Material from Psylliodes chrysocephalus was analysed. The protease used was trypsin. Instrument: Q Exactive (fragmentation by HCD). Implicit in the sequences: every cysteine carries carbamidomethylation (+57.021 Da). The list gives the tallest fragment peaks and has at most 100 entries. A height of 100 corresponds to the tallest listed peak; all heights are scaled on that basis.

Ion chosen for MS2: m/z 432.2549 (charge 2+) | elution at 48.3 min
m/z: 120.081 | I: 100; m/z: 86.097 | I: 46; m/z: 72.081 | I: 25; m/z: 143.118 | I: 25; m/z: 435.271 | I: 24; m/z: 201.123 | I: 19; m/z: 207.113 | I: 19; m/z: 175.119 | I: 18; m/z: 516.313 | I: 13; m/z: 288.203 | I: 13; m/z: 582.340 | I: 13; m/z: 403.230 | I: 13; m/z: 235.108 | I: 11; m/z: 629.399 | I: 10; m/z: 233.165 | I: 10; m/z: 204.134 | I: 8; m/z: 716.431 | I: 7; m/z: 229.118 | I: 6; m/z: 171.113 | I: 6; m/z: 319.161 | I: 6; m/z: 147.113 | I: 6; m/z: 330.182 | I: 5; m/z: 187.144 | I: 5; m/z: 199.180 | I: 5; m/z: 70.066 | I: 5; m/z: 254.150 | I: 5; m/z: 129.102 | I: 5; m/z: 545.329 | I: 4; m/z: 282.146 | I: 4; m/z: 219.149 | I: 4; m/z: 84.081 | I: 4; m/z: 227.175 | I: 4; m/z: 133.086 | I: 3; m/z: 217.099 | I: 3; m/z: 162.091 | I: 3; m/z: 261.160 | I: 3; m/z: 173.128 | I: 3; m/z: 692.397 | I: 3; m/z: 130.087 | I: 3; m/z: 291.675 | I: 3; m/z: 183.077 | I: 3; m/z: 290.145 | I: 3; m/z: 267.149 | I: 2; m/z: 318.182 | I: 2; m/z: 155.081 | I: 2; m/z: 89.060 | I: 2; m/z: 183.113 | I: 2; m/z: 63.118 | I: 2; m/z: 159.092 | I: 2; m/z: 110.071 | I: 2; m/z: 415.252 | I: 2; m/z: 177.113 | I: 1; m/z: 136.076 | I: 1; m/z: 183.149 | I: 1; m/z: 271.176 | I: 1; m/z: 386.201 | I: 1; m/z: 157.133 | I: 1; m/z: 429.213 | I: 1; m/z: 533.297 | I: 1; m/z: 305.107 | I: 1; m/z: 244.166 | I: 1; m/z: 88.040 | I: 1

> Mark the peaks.
y1 +R at 175.119; y2 +D at 290.145; y3 +L at 403.230; y4 +L at 516.313; y5 +L at 629.399; y6 +S at 716.431; b2 +FS at 235.108; y3-NH3 at 386.201; b2-H2O at 217.099; b3-H2O at 330.182; a2 at 207.113; SL-CO internal at 173.128; SL-H2O internal at 183.113; LL-CO internal at 199.180; SL internal at 201.123; LL internal at 227.175; LD internal at 229.118; immonium L/I at 86.097; immonium D at 88.040; immonium F at 120.081

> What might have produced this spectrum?
FSLLLDR
Reliability: 99%
Other contenders: none close

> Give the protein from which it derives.
Cartilage oligomeric matrix protein (PSYICH_LOCUS14746, A0A9P0D3E7), residues 73 to 79.

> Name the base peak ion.
What appears at m/z 120.081 is immonium F, namely the immonium ion of phenylalanine.

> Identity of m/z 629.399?
m/z 629.399 is assigned as y5, that is, the last 5 residues (LLLDR), charge 1+.